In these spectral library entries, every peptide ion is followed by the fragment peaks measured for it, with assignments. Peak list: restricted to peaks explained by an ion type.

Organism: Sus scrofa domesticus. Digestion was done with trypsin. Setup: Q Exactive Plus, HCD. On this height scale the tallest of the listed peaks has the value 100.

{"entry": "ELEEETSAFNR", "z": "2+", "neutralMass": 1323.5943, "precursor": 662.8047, "mz_values": [102.055,120.081,175.119,213.087,215.139,225.123,231.097,241.082,243.134,259.092,289.161,354.166,436.230,507.267,594.300,695.347,806.376,824.389,935.421,953.430,1082.473], "intensity_values": [53,12,45,16,100,29,15,50,34,69,13,33,32,31,74,81,12,60,21,53,69], "label": ["a1","F immonium","y1","ET-H2O internal","a2","b2-H2O","ET internal","EE-H2O internal","b2","EE internal","y2","b3-H2O","y3","y4","y5","y6","y7-H2O","y7","y8-H2O","y8","y9"]}
Reliability: near certain

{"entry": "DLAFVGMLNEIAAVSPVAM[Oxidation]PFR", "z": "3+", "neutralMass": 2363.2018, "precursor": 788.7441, "mz_values": [120.081,175.119,201.123,229.118,300.155,417.221,419.239,447.222,546.292,637.312,769.436,833.434,856.462,920.461,955.534,1019.530,1090.522,1161.600], "intensity_values": [37,10,62,61,100,27,11,30,12,22,51,53,42,60,12,19,15,18], "label": ["F immonium","y1","a2","b2","b3","y7++","y3","b4","b5","y5","y7-CH4SO","y7","y8-CH4SO","y8","y9-CH4SO","y9","b10","y11"]}
Reliability: near certain

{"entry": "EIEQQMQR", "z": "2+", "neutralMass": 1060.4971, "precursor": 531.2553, "mz_values": [101.072,102.055,175.119,215.139,225.123,243.134,257.125,286.151,303.177,354.166,434.218,545.249,562.277,673.312,690.336,801.364,802.349,819.376], "intensity_values": [13,29,56,100,26,15,10,20,42,18,52,18,61,22,49,9,9,80], "label": ["Q immonium","a1","y1","a2","b2-H2O","b2","QQ internal","y2-NH3","y2","b3-H2O","y3","y4-NH3","y4","y5-NH3","y5","y6-H2O","y6-NH3","y6"]}
Reliability: near certain

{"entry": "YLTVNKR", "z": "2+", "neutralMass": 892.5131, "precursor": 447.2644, "mz_values": [136.076,173.129,175.119,187.144,201.124,215.139,249.160,277.155,300.185,303.214,309.190,356.728,360.194,365.733,378.203,400.231,417.257,438.259,516.326,599.363,600.348,617.374,712.447,730.458], "intensity_values": [100,6,13,6,3,2,64,15,3,3,10,3,2,9,3,2,13,4,15,2,3,85,3,15], "label": ["Y immonium","TV-CO internal","y1","LT-CO internal","TV internal","LT internal","a2","b2","y5-H2O++","y2","y5++","y6-H2O++","b3-H2O","y6++","b3","y3-NH3","y3","precursor-H2O++","y4","y5-H2O","y5-NH3","y5","y6-H2O","y6"]}
Reliability: near certain